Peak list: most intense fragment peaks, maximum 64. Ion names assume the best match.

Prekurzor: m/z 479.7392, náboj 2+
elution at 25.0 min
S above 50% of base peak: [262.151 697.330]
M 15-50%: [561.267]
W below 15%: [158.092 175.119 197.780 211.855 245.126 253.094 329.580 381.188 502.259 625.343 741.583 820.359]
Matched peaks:
175.12: y(1)
262.15: y(2)
561.27: y(5)
697.33: b(7)
158.09: y(1)-NH3
245.13: y(2)-NH3
381.19: b(4)-NH3
Top hit: GPSRPSDSR
Est. probability: 90%
Modified residues: none; Formula: C37H63N15O15; Theoretical neutral mass: 957.4628 Da; Precursor mass error: +1.1 ppm; Order taken from the database: G1-R4, P5-D7

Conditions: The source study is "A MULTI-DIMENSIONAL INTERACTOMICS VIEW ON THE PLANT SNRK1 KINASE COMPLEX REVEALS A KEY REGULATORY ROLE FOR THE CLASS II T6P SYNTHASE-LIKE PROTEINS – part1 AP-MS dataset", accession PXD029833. The sample was sourced from Arabidopsis thaliana. Protease used: trypsin.